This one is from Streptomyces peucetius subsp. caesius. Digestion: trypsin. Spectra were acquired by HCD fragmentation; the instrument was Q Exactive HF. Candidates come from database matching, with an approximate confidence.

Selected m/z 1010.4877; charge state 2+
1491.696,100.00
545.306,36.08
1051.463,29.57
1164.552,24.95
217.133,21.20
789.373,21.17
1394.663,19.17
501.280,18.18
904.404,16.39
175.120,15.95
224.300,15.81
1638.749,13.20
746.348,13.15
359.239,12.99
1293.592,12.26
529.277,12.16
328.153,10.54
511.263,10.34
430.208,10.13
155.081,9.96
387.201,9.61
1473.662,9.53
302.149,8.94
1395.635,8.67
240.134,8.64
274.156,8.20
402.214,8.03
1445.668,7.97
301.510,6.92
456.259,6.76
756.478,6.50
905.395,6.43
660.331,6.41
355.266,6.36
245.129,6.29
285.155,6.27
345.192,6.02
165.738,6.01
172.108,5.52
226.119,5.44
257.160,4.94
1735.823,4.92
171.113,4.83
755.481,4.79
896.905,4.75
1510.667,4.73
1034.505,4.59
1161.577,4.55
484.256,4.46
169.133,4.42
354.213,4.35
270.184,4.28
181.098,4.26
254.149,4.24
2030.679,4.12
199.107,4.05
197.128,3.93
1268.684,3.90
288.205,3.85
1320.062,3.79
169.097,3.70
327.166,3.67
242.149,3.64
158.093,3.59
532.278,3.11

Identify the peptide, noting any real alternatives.
VGAGPFPTELFDEDGEALR, high, 99%

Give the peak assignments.
mz,ion
1491.696,y13
545.306,y5
1051.463,y9
1164.552,y10
217.133,int PF-CO
789.373,y7
1394.663,y12
501.280,a6
904.404,y8
175.120,y1
1638.749,y14
746.348,y13²⁺
359.239,y3
1293.592,y11
529.277,b6
511.263,b6-H2O
155.081,int GP
1473.662,y13-H2O
302.149,int GPF
660.331,y6
245.129,int PF
285.155,b4
226.119,int AGP
257.160,a4
1735.823,y15
171.113,int PT-CO
896.905,y16²⁺
181.098,int PT-H2O
199.107,int PT
288.205,y2
158.093,y1-NH3

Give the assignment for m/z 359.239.
m/z 359.239 = y3; the last 3 residues (ALR), charge 1+.

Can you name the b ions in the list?
b4 and b6.